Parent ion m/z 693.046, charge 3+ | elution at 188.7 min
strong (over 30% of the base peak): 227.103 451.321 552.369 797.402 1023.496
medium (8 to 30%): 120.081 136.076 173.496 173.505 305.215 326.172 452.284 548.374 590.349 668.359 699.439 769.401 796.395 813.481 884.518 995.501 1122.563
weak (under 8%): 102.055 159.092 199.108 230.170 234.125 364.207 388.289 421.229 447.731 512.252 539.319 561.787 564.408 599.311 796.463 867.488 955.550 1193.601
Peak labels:
* 451.32 = y1 +K(tmtpro)
* 552.37 = y2 +T
* 699.44 = y3 +F
* 813.48 = y4 +N
* 884.52 = y5 +A
* 955.55 = y6 +A
* 452.28 = b1 +(tmtpro)-F
* 539.32 = b2 +S
* 668.36 = b3 +E
* 797.40 = b4 +E
* 1023.50 = b6 +PE
* 1122.56 = b7 +V
* 1193.60 = b8 +A
* 867.49 = y5-NH3
* 769.40 = a4
* 995.50 = a6
* 199.11 = int(EP-CO)
* 227.10 = int(EP)
* 326.17 = int(PEV)
* 102.06 = E immonium
* 120.08 = F immonium
* 305.22 = whole tag
Interpretation: (tmtpro)-FSEEPEVAANFTK(tmtpro) - 99%
Molecular formula: C82[13C]14H147N17[15N]4O29
Matched intensity: 77%
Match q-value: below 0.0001
Protein's organism: Mus musculus
Precursor neutral mass: 2076.116 Da

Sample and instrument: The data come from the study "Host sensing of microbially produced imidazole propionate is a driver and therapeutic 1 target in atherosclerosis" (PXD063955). Sample organism: Mus musculus. Peptides were generated by digestion with trypsin. MS2 spectra: HCD, acquired on Orbitrap Fusion.